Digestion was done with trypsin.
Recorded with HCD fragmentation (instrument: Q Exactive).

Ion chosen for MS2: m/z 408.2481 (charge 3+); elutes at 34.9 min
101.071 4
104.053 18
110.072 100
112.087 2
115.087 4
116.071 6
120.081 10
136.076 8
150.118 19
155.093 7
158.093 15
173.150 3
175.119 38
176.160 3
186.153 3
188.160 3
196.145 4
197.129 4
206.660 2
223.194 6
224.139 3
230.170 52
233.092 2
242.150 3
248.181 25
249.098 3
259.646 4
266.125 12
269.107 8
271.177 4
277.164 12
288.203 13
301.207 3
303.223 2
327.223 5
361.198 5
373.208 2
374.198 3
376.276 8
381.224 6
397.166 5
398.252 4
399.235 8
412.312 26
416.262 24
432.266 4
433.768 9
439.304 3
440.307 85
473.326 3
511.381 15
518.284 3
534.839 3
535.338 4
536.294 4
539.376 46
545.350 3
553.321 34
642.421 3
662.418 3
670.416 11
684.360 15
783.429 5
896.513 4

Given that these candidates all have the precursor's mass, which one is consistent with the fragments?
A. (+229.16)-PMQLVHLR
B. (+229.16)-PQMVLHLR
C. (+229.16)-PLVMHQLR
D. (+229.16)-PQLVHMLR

Answer: C
Per candidate, the matched b and y ions number 4 for A, 4 for B, 12 for C and 4 for D.

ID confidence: secure, 99%
Peak labels: 175.12 is y1 +R, 288.20 is y2 +L, 416.26 is y3 +Q, 553.32 is y4 +H, 277.16 is y4^2, 684.36 is y5 +M, 783.43 is y6 +V, 896.51 is y7 +L, 327.22 is b1 +(+229.16)-P, 440.31 is b2 +L, 539.38 is b3 +V, 670.42 is b4 +M, 158.09 is y1-NH3, 271.18 is y2-NH3, 398.25 is y3-H2O, 399.24 is y3-NH3, 536.29 is y4-NH3, 412.31 is a2, 511.38 is a3, 642.42 is a4, 242.15 is QL internal, 266.13 is HQ internal, 269.11 is MH internal, 397.17 is MHQ internal, 101.07 is imm Q, 104.05 is imm M, 110.07 is imm H, 112.09 is imm R-NH3, 230.17 is tag ion